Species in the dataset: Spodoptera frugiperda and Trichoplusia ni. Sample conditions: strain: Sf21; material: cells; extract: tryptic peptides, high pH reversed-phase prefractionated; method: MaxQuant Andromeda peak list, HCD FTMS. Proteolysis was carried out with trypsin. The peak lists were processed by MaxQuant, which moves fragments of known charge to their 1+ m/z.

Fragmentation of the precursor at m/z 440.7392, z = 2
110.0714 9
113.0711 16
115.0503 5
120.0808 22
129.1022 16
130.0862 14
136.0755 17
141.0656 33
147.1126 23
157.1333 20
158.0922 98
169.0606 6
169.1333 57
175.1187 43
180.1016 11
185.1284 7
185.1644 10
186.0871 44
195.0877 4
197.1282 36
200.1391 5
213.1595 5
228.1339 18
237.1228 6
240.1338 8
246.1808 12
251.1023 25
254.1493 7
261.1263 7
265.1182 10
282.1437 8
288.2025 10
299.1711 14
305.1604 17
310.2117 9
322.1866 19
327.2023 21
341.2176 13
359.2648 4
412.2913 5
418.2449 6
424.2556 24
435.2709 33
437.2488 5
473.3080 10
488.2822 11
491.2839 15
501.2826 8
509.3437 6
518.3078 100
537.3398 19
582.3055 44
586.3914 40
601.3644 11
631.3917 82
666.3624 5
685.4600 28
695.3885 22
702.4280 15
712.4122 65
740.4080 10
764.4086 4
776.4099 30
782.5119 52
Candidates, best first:
1. NAIM[Oxidation]LFR, 99%
Molecular formula: C39H65N11O10S
Monoisotopic mass: 879.4637 Da
Mass error: +0.2 ppm
Explained intensity: 42%
Backbone bonds with an ion: 5 of 6
Order taken from the database: N1-A2
Fragment annotation: [(120.08, "immonium F"), (158.09, "a2"), (169.06, "b2-NH3"), (175.12, "y1"), (186.09, "b2"), (282.14, "b3-NH3"), (299.17, "b3"), (305.16, "y2-NH3"), (322.19, "y2"), (418.24, "y3-NH3"), (435.27, "y3"), (518.31, "y4-CH4SO"), (582.31, "y4"), (631.39, "y5-CH4SO"), (695.39, "y5"), (702.43, "y6-CH4SO")]